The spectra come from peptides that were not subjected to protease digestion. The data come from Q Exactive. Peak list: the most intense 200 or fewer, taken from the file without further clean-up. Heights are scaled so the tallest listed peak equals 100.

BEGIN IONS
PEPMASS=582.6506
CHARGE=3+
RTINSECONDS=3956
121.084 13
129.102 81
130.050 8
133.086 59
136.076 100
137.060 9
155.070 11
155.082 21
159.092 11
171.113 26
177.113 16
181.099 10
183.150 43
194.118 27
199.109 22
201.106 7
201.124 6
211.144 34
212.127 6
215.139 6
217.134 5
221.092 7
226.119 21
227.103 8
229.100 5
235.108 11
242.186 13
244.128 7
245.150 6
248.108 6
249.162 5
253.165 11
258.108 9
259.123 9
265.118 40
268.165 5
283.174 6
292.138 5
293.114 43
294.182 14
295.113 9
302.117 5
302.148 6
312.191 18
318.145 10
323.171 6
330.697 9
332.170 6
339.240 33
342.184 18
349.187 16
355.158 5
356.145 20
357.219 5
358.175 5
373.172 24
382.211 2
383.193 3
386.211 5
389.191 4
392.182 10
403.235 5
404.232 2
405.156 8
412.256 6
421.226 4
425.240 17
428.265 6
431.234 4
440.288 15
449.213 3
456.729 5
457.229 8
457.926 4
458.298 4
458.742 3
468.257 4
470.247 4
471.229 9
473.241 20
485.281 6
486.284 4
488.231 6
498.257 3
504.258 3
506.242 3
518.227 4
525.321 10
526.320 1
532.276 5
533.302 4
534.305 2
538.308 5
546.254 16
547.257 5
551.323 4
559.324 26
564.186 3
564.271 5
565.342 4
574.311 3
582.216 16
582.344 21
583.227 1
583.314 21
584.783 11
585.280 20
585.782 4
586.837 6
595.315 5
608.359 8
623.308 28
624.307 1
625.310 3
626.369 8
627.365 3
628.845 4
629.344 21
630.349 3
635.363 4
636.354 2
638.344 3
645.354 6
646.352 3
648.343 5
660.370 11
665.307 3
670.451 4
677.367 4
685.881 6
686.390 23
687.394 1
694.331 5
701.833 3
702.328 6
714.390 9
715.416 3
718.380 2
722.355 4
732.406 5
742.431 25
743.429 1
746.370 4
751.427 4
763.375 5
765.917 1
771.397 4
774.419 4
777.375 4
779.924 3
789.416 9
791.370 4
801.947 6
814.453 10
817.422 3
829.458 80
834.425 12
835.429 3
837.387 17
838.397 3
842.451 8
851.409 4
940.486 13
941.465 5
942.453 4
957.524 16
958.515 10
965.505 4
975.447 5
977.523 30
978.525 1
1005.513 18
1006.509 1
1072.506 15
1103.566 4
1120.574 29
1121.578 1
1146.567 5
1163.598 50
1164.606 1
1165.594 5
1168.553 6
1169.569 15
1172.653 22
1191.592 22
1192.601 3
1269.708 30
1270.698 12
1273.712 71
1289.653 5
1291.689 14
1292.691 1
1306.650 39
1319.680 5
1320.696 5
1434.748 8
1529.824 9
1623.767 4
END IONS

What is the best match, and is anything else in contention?
#1 TPLKWYQSIRPPYP	almost certain

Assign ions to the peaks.
136.076 = imm(Y), 159.092 = imm(W), 171.113 = a2, 181.099 = b2-H2O, 199.109 = b2, 294.182 = b3-H2O, 312.191 = b3, 339.240 = int(PLK), 358.175 = y3-H2O, 386.211 = b6-H2O^2, 428.265 = int(LKW), 440.288 = b4, 473.241 = y4, 485.281 = int(QSIR), 525.321 = int(PLKW), 526.320 = int(PLKW)+i, 608.359 = b5-H2O, 626.369 = b5, 628.845 = b10-NH3^2, 629.344 = y5, 630.349 = y5+i, 677.367 = b11-NH3^2, 685.881 = b11^2, 742.431 = y6, 743.429 = y6+i, 765.917 = y12-NH3^2, 774.419 = y12^2, 789.416 = b6, 814.453 = y13-NH3^2, 829.458 = y7, 940.486 = y8-NH3, 957.524 = y8, 1103.566 = y9-NH3, 1120.574 = y9, 1121.578 = y9+i, 1273.712 = b10, 1289.653 = y10-NH3, 1306.650 = y10, 1434.748 = y11, 1529.824 = y12-H2O

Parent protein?
Amelogenin, X isoform (AMELX, Q99217), residues 37 to 50.

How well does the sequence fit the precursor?
The calculated m/z equals 582.6506; accordingly, the error equals -0.1 ppm.

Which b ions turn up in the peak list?
b2, b3, b4, b5, b6, b10 and b11.